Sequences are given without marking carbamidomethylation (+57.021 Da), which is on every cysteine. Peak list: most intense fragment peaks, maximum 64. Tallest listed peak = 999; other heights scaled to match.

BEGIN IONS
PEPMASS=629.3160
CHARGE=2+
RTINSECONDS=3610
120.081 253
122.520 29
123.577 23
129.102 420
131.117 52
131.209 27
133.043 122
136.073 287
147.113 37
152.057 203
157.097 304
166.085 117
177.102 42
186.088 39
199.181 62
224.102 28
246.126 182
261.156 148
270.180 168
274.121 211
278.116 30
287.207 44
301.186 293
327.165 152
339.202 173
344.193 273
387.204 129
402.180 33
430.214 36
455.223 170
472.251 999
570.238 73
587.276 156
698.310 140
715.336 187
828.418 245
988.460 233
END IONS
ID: [+43.0058]-LLCLQDPNNK, strong
Theoretical neutral mass: 1256.6183 Da
Bond coverage: 8 of 9
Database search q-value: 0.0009
Protein: Lysine-specific demethylase 3A (KDM3A, Q9Y4C1)
Protein positions: 951-960
Order not fixed by the main ion series: P7-N8
What each peak is: y1 = 147.113 | y2 = 261.156 | y4 = 472.251 | y5 = 587.276 | y6 = 715.336 | y7 = 828.418 | y8 = 988.460 | b1 = 157.097 | b2 = 270.180 | b3 = 430.214 | y4-NH3 = 455.223 | y6-NH3 = 698.310 | a1 = 129.102 | LC-CO internal = 246.126 | LC internal = 274.121 | LCL internal = 387.204 | CLQ internal = 402.180 | C(cam) immonium = 133.043

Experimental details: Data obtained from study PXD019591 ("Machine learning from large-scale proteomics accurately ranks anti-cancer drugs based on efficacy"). The origin of the sample is Homo sapiens. enzyme=trypsin. Data were collected on Q Exactive Plus.